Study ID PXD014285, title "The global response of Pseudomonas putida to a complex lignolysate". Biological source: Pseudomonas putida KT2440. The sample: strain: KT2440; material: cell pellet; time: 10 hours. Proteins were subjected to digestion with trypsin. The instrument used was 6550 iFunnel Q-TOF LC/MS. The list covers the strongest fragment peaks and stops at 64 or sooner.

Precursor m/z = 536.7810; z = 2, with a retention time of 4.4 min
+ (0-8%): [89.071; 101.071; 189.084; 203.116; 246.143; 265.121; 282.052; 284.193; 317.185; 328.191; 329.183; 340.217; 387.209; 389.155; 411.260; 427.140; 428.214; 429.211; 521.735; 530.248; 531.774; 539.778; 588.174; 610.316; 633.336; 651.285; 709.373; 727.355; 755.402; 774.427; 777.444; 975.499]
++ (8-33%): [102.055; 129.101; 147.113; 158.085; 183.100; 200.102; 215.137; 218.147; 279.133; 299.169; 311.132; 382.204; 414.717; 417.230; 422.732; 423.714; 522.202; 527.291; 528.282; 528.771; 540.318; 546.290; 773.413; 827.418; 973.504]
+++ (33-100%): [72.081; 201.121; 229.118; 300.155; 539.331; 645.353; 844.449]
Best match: VEAQVEAQAK
Estimated probability: 0.99
Mods: none | Chemical formula: C45H77N13O17 | Intensity explained: 61% | Bonds covered: 8 of 9 | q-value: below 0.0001 | Species: Pseudomonas putida
Peaks accounted for:
- 72.081: Imm-V
- 101.071: Imm-Q
- 102.055: Imm-E
- 129.101: y1-H2O
- 147.113: y1
- 200.102: internal-AQ
- 201.121: a2
- 218.147: y2
- 229.118: b2
- 299.169: internal-AQV
- 300.155: b3
- 329.183: y3-NH3
- 387.209: y7^2
- 422.732: y8^2
- 428.214: b4
- 527.291: b5
- 528.282: precursor-NH3^2
- 546.290: y5
- 645.353: y6
- 727.355: b7
- 755.402: y7-H2O
- 773.413: y7
- 827.418: y8-NH3
- 844.449: y8
- 973.504: y9